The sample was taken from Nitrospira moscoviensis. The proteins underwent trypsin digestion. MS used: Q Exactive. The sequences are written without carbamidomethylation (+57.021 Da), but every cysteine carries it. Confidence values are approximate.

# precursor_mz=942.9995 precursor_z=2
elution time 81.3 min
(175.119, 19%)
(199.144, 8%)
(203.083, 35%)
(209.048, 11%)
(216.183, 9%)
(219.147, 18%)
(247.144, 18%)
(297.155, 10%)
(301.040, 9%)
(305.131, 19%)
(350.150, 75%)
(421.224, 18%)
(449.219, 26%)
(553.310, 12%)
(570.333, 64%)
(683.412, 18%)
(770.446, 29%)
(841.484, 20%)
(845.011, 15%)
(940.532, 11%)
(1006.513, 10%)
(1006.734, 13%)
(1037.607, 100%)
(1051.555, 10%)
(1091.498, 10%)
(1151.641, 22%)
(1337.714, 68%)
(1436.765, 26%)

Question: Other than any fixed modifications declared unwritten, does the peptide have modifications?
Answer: No, nothing to report.

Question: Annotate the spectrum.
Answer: 175.119 -> y1 +R | 570.333 -> y5 | 683.412 -> y6 +L | 770.446 -> y7 +S | 841.484 -> y8 +A | 1037.607 -> y10 +PV | 1151.641 -> y11 +N | 1337.714 -> y13 +GE | 1436.765 -> y14 +V | 203.083 -> b2 +AM | 350.150 -> b3 +F | 449.219 -> b4 +V | 553.310 -> y5-NH3 | 421.224 -> a4 | 199.144 -> int(VV) | 219.147 -> int(FV-CO) | 247.144 -> int(FV) | 297.155 -> int(PAQ)

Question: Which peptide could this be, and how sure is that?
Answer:
  AMFVVGENPVASLPAQVR (prob. 99%)

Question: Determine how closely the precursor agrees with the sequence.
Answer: The theoretical value, m/z 943.0037, yields a relative error of -4.4 ppm.